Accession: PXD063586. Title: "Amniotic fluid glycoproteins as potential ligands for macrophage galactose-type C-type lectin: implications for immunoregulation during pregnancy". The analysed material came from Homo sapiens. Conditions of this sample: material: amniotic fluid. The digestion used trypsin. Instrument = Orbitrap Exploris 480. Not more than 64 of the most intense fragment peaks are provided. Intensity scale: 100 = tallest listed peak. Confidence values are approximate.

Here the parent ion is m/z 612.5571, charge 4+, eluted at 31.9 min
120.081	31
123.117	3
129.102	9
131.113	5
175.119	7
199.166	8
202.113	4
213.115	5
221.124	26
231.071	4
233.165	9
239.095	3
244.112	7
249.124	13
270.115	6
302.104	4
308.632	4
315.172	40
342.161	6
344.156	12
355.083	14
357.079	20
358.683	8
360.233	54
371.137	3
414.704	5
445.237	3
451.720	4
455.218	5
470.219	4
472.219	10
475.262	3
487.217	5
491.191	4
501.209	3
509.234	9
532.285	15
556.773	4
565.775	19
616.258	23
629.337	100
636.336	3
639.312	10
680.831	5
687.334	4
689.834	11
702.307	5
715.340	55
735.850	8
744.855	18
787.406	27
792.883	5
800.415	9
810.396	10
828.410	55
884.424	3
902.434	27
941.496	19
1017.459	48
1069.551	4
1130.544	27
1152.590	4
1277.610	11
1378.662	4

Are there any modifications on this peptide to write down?
Yes. To be listed: carbamidomethylation on K20.

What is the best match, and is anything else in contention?
DKDQEVLLQTFLDDASPGDK[+57.0215]R - fairly high

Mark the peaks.
y1 175.119, y2 360.233, y3 475.262, y4 532.285, y5 629.337, y5++ 315.172, y7 787.406, y8 902.434, y8++ 451.720, y9 1017.459, y9++ 509.234, y10 1130.544, y10++ 565.775, y11 1277.610, y11++ 639.312, y12 1378.662, y12++ 689.834, b4 487.217, b4++ 244.112, b5 616.258, b5++ 308.632, b7 828.410, b8 941.496, b9 1069.551, y8-H2O 884.424, y10-H2O++ 556.773, y12-H2O++ 680.831, y13-H2O++ 744.855, b10-H2O 1152.590, a7 800.415, internal-TF 249.124, imm. F 120.081

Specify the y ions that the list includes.
y1, y2, y3, y4, y5, y7, y8, y9, y10, y11 and y12.